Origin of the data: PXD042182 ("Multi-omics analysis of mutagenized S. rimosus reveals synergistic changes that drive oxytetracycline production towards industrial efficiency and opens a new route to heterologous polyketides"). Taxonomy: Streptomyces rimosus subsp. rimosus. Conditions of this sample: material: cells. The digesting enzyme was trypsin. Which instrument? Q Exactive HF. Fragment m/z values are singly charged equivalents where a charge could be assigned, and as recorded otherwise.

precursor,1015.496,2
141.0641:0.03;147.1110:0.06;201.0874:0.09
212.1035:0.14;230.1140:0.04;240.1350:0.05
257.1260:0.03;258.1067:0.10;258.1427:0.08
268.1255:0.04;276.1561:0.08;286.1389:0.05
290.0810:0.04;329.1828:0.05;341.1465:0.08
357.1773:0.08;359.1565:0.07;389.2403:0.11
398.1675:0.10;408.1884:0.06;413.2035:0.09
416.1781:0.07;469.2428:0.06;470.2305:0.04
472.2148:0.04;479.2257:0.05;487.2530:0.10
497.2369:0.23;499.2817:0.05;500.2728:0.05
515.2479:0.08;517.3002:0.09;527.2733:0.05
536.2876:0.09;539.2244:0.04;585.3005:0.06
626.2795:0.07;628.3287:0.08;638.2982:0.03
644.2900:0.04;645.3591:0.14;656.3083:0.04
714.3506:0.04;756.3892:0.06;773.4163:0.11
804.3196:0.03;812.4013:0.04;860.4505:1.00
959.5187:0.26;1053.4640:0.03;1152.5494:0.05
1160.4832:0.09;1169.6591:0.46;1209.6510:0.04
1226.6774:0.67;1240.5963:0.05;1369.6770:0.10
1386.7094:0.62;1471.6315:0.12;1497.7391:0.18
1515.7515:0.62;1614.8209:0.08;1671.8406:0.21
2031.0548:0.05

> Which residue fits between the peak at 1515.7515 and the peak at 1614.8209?
The difference is 99.0694, which corresponds to valine (V), residue mass 99.0684.

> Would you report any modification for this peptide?
Yes: carbamidomethylation on C8.

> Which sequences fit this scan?
GTAEGVEC(cam)GPLVSQQQLEK (confidence 0.99)

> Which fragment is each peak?
147.11 [y1], 276.16 [y2], 389.24 [y3], 517.30 [y4], 645.36 [y5], 773.42 [y6], 860.45 [y7], 959.52 [y8], 1169.66 [y10], 1226.68 [y11], 1386.71 [y12], 1515.75 [y13], 1614.82 [y14], 1671.84 [y15], 230.11 [b3], 359.16 [b4], 416.18 [b5], 515.25 [b6], 644.29 [b7], 804.32 [b8], 258.14 [y2-H2O], 500.27 [y4-NH3], 628.33 [y5-NH3], 756.39 [y6-NH3], 1209.65 [y11-NH3], 1369.68 [y12-NH3], 1497.74 [y13-H2O], 141.06 [b2-H2O], 212.10 [b3-H2O], 341.15 [b4-H2O], 398.17 [b5-H2O], 497.24 [b6-H2O], 626.28 [b7-H2O], 1053.46 [b11-H2O], 487.25 [a6], 201.09 [int(AE)], 257.13 [int(QQ)], 258.11 [int(AEG)], 286.14 [int(EGV)], 290.08 [int(EC(cam))], 357.18 [int(AEGV)], 472.21 [int(SQQQ)]

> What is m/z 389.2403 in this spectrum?
m/z 389.2403 is assigned as y3, that is, the last 3 residues (LEK), charge 1+.